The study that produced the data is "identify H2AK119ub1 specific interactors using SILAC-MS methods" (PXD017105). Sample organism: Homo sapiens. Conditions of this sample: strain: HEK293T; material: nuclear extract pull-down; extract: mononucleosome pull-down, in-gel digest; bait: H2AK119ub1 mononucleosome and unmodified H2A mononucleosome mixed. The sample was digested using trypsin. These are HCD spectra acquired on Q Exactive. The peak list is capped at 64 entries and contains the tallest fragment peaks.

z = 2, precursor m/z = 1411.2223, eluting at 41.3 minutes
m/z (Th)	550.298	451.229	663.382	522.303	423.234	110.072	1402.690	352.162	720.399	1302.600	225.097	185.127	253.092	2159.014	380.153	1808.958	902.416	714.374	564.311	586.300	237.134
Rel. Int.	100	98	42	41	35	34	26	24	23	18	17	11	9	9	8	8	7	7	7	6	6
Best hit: VVDHVLGPLNSSTSLGQNTSTSSNLQR(+10) (about even)
Measured neutral mass: 2820.430 Da
Peak assignments:
y1: 185.127
y6: 714.374
b4: 451.229
b5: 550.298
b6: 663.382
b7: 720.399
y4-18: 522.303
a4: 423.234
p-17^2: 1402.690
internal DH-28: 225.097
internal HV: 237.134
internal DH: 253.092
internal VDH: 352.162
H immonium: 110.072